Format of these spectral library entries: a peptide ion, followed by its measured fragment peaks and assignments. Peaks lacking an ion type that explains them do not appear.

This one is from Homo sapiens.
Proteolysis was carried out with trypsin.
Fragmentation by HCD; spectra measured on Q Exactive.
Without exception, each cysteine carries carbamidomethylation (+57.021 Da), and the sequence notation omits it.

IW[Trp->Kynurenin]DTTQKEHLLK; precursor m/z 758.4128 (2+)
110.072 7 immonium H
129.102 44 y1-H2O
130.086 13 y1-NH3
147.113 33 y1
242.186 7 y2-H2O
251.151 8 internal HL
260.196 39 y2
304.165 31 b2
306.108 10 internal W[Trp->Kynurenin]D
373.281 16 y3
401.181 9 b3-H2O
419.192 12 b3
508.288 6 internal KEHL
510.339 23 y4
549.317 20 y9²⁺
563.269 7 b9-H2O²⁺
572.274 22 b9²⁺
606.832 21 y10²⁺
619.811 5 b10-H2O²⁺
621.370 10 y5-H2O
628.817 18 b10²⁺
639.381 20 y5
685.361 11 b11²⁺
692.865 6 y11-H2O²⁺
693.355 27 y11-NH3²⁺
701.868 35 y11²⁺
749.407 18 prec-H2O²⁺
767.475 23 y6
878.515 8 y7-NH3
895.535 16 y7
988.472 5 b8-H2O
996.581 33 y8
1006.480 10 b8
1097.631 33 y9
1143.541 16 b9
1194.646 9 y10-H2O
1195.634 7 y10-NH3
1212.656 100 y10
1228.632 5 a10
1256.625 19 b10
1369.708 8 b11
1402.732 8 y11
Confidence: 90%

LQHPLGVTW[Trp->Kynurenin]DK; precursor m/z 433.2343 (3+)
110.071 84 immonium H
129.102 79 y1-H2O
130.086 28 y1-NH3
147.112 46 y1
244.129 14 y2-H2O
262.139 47 y2
268.165 13 internal PLG
361.197 12 b3-H2O
367.232 10 internal PLGV
379.208 65 b3
435.186 28 y3-NH3
452.213 15 y3
460.246 16 y8²⁺
553.260 79 y4
583.799 12 y10-H2O²⁺
584.293 12 y10-NH3²⁺
646.365 32 b6
652.328 11 y5
691.339 11 y6-H2O
709.349 75 y6
745.432 11 b7
822.433 22 y7
901.473 17 y8-H2O
919.485 100 y8
Confidence: 90%